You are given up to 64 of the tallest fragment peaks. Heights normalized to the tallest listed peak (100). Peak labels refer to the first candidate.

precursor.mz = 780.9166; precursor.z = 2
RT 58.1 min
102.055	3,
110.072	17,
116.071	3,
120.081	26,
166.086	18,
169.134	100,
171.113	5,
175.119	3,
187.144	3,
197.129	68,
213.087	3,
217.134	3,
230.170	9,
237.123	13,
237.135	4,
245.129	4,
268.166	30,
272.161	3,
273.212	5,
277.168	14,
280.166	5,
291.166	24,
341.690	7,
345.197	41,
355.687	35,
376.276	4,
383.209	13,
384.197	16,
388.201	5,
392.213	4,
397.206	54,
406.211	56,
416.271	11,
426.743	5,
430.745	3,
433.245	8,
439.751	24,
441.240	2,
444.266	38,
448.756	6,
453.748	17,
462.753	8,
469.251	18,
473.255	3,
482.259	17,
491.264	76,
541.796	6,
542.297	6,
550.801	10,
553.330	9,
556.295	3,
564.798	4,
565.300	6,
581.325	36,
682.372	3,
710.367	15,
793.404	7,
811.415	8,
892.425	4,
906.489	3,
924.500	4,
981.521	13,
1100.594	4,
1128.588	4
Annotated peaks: 166.086 -> y1 +F, 237.123 -> y2 +A, 433.245 -> y4 +PV, 345.197 -> b1 +(+229.16)-D, 444.266 -> b2 +V, 581.325 -> b3 +H, 710.367 -> b4 +E, 811.415 -> b5 +T, 924.500 -> b6 +L, 462.753 -> b6++, 981.521 -> b7 +G, 491.264 -> b7++, 1128.588 -> b8 +F, 564.798 -> b8++, 793.404 -> b5-H2O, 906.489 -> b6-H2O, 453.748 -> b6-H2O++, 482.259 -> b7-H2O++, 416.271 -> a2, 553.330 -> a3, 682.372 -> a4, 1100.594 -> a8, 268.166 -> internal PVA, 272.161 -> internal TLG, 102.055 -> immonium E, 110.072 -> immonium H, 120.081 -> immonium F, 230.170 -> tag ion
Leading candidate: (+229.16)-DVHETLGFPVAF
Assignment confidence: 0.99
Also possible: nothing close
Error: -0.0 ppm
Matched intensity: 45%
Protein match: Titin (Ttn, A2ASS6)
Protein's organism: Mus musculus
Specificity: one end was not made by the enzyme
Order taken from the database: P9-V10

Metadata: The analysed material came from Mus musculus. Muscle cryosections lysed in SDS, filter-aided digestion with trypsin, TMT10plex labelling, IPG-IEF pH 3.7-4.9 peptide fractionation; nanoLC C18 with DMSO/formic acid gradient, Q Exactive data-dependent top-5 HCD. Recorded for this sample: strain: C57BL/6 background; material: tibialis anterior muscle; health: mixed: healthy and Duchenne muscular dystrophy models; multiplexed genotypes: wild type, mdx, mdx52 (3 mice each); fraction: IEF fraction 27. Protein cleavage by trypsin. The instrument was Q Exactive, and the fragmentation method was HCD.